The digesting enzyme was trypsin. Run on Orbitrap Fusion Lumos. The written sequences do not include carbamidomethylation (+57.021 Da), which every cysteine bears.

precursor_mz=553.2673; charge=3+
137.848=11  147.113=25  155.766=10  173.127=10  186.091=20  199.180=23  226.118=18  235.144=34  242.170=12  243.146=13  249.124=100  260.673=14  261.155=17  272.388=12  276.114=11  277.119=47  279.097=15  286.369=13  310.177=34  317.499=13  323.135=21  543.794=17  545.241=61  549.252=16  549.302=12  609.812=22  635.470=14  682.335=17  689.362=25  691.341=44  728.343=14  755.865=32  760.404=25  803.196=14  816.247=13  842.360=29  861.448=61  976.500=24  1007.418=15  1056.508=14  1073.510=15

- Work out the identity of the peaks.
  147.11 = y1; 243.15 = internal NK; 249.12 = a2; 277.12 = b2; 279.10 = internal YD; 310.18 = y2; 609.81 = y10++; 682.34 = y11-H2O++; 689.36 = y5; 691.34 = y11++; 755.87 = y12++; 760.40 = y6; 861.45 = y7

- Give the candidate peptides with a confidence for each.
  FEYDNKTAEHLYK 99%

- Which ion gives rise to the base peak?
  mz=249.124; ion=a2; description=the first 2 residues (FE), charge 1+, minus CO

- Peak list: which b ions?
  b2.

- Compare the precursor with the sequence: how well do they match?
  The mass error is +1.0 ppm, as the calculated m/z is 553.2667.